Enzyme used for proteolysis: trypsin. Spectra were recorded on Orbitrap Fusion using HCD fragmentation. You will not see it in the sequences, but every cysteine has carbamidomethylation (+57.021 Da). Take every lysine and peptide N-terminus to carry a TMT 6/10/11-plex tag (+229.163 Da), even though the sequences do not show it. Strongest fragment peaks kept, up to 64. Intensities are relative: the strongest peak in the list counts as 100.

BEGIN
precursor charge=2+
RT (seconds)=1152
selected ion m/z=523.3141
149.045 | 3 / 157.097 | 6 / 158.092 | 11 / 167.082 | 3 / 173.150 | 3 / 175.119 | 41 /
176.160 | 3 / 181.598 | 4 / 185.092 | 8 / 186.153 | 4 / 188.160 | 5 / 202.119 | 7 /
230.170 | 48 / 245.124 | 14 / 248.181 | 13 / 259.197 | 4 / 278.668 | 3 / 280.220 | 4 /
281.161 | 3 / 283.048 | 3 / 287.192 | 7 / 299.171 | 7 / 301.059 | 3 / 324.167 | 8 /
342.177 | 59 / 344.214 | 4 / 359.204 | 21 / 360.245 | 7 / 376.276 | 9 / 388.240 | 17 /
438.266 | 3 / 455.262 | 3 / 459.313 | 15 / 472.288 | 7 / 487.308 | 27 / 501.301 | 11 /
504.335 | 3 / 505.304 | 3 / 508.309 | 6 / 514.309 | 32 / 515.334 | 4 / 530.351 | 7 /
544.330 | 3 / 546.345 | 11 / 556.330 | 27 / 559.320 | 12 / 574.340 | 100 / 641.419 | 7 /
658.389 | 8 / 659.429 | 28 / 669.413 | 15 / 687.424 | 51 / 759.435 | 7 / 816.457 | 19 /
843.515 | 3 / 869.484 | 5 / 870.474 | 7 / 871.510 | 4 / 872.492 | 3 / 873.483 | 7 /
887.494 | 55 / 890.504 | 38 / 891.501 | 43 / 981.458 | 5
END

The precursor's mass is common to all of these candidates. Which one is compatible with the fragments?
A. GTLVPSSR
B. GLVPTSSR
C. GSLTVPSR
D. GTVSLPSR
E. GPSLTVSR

D.

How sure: confident
Fragment ions: int(PS-CO) 157.097, y1-NH3 158.092, int(PS-H2O) 167.082, y1 175.119, int(PS) 185.092, cleaved tag 230.170, y2-NH3 245.124, a1 259.197, b1 287.192, y3-NH3 342.177, y3 359.204, a2 360.245, b2 388.240, y4-NH3 455.262, a3 459.313, y4 472.288, b3 487.308, prec-H2O²⁺ 514.309, a4 546.345, b4-H2O 556.330, y5 559.320, b4 574.340, y6 658.389, a5 659.429, b5-H2O 669.413, b5 687.424, y7 759.435, a7 843.515, b7 871.510